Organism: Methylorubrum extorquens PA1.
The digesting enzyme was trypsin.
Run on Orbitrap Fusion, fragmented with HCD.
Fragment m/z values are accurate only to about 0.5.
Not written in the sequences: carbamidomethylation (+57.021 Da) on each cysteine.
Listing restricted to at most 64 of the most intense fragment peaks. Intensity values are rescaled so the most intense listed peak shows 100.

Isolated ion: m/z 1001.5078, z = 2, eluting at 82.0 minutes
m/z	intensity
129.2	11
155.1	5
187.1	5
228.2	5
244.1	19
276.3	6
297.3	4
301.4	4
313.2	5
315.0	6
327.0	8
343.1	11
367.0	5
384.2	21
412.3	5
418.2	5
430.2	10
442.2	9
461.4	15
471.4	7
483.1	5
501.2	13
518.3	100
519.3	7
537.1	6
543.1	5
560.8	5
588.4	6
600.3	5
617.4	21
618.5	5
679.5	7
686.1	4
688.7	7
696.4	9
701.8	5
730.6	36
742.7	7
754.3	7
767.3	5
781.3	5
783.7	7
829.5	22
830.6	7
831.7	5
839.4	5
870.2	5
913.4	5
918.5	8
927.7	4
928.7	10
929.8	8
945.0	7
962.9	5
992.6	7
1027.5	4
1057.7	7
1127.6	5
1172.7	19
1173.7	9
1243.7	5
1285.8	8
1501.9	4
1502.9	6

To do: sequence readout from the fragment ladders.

Precursor: m/z 1001.5078; charge: 2+; neutral mass: 2001.001 Da.

y-ion ladder, read starting at the C-terminus, from H2O plus a proton (19.018):
y2 276.3: +257.3 = perhaps A + W, or C(+57.02) + P, or E + K/Q, or R + T (order unknown)
y4 461.4: +185.1 = perhaps A + N, or G + K/Q (order unknown)
y5 518.3: +56.9 = G
y6 617.4: +99.1 = V
y7 730.6: +113.2 = L/I
y8 829.5: +98.9 = V
y9 928.7: +99.2 = V
y10 1057.7: +129.0 = E
y11 1172.7: +115.0 = D
y12 1285.8: +113.1 = L/I
y14 1501.9: +216.1 = perhaps D + T, or E + S (order unknown)
Whole peptide (MH+) minus the last y ion: 500.1 = an unassigned stretch

b series, read from the N-terminus, starting from a proton (1.007):
b? 187.1: +186.1 = perhaps W, or A + D, or E + G, or S + V (order unknown)
b? 244.1: +57.0 = G
b? 343.1: +99.0 = V
b? 430.2: +87.1 = S
b? 501.2: +71.0 = A
b? 588.4: +87.2 = S

The complement of y 1285.8 lies 128.8 from b 588.4: E

So far the sequence reads {186.1}GVSASELDEVVLVG{185.1}{257.3}, with masses in place of the unread parts. Leu and Ile weigh the same, so both are written L.

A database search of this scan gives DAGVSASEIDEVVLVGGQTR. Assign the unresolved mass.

186.1 = DA (calculated 186.064)
185.1 = GQ (calculated 185.080)
257.3 = TR (calculated 257.149)
The whole peptide comes to 2001.001 Da, against 2001.001 measured.

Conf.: very high, 99%
Identified fragments: 187.1 (b2), 244.1 (b3), 276.3 (y2), 343.1 (b4), 412.3 (b5-18), 430.2 (b5), 461.4 (y4), 501.2 (b6), 518.3 (y5), 519.3 (y5 isotope), 588.4 (b7), 600.3 (y6-17), 617.4 (y6), 618.5 (y6 isotope), 730.6 (y7), 829.5 (y8), 927.7 (b10-18), 928.7 (y9), 992.6 (prec-18(2+)), 1057.7 (y10), 1172.7 (y11), 1285.8 (y12), 1501.9 (y14)